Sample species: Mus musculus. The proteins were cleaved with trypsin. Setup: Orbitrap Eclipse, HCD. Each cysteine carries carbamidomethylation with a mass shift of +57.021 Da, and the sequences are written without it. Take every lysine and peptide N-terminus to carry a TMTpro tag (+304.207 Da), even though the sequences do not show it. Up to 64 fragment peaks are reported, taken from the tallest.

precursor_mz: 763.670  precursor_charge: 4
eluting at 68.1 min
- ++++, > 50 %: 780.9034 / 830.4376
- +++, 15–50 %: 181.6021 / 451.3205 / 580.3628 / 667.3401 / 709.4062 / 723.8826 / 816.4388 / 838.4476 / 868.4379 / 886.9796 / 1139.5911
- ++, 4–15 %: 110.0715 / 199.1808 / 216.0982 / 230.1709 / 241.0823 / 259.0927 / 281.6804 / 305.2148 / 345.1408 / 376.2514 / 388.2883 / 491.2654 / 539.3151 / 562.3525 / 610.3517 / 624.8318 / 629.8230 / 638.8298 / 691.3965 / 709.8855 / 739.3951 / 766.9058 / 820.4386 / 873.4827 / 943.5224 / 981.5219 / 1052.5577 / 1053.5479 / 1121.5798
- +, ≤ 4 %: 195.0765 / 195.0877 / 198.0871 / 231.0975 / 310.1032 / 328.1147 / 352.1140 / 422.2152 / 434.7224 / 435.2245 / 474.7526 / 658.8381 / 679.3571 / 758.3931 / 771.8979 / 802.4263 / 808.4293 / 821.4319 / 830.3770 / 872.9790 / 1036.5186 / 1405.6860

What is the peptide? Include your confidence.
* AYAEELASHGLNVILISQEEEK (99%)

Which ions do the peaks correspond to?
immonium H = 110.0715 | int. HG = 195.0877 | int. SQ-H2O = 198.0871 | int. SQ = 216.0982 | int. EE-CO = 231.0975 | int. EE-H2O = 241.0823 | int. EE = 259.0927 | y2-H2O++ = 281.6804 | tag ion = 305.2148 | int. SQE = 345.1408 | b1 = 376.2514 | int. HGLN = 422.2152 | y1 = 451.3205 | y5-H2O++ = 474.7526 | b2 = 539.3151 | y2-H2O = 562.3525 | y2 = 580.3628 | b3 = 610.3517 | b9-H2O++ = 629.8230 | b9++ = 638.8298 | b10++ = 667.3401 | y3-H2O = 691.3965 | y3 = 709.4062 | b11++ = 723.8826 | b4 = 739.3951 | b12-H2O++ = 771.8979 | b12++ = 780.9034 | y4-H2O = 820.4386 | b13++ = 830.4376 | y4 = 838.4476 | b5 = 868.4379 | b14++ = 886.9796 | b15++ = 943.5224 | b6 = 981.5219 | y6-NH3 = 1036.5186 | b7 = 1052.5577 | y6 = 1053.5479 | b8-H2O = 1121.5798 | b8 = 1139.5911

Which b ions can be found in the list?
b1, b2, b3, b4, b5, b6, b7, b8, b9, b10, b11, b12, b13, b14 and b15.

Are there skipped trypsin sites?
Zero.